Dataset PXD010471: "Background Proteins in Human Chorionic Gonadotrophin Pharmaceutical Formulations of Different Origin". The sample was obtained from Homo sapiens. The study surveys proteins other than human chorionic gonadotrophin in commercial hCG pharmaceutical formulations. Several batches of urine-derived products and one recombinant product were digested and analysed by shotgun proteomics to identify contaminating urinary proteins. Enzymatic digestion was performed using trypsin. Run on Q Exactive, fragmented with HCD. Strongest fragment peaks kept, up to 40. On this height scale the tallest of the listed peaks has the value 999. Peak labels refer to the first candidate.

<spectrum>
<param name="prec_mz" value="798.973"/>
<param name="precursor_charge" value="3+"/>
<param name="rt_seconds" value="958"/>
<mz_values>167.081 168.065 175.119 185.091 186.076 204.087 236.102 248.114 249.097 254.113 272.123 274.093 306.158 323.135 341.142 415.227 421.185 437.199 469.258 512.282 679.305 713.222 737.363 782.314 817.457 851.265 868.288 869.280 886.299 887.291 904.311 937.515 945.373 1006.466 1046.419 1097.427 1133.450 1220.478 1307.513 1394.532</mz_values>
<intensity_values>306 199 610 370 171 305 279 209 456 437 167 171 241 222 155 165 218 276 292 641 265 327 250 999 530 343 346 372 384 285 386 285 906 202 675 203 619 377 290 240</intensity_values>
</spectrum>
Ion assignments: 175.119 is y1+ +R | 306.158 is y2+ +M | 437.199 is y3+ +M | 679.305 is y5+ +NQ | 782.314 is y6+ +C | 945.373 is y7+ +Y | 1046.419 is y8+ +T | 1133.450 is y9+ +S | 1220.478 is y10+ +S | 1307.513 is y11+ +S | 904.311 is b8+ | 248.114 is b2-H2O+ | 249.097 is b2-NH3+ | 713.222 is b6-NH3+ | 886.299 is b8-H2O+ | 167.081 is SP-H2O internal | 185.091 is SP internal | 254.113 is SSP-H2O internal | 272.123 is SSP internal
Plausible peptides: {"QHM(ox)DSDSSPSSSSTYCNQMMR": "99%"}
Theoretical neutral mass: 2393.8981 Da
Intensity explained: 59%
Bonds covered: 11 of 20
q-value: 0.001
Protein match: Ribonuclease pancreatic (RNASE1, P07998)
Observed mass: 2393.897 Da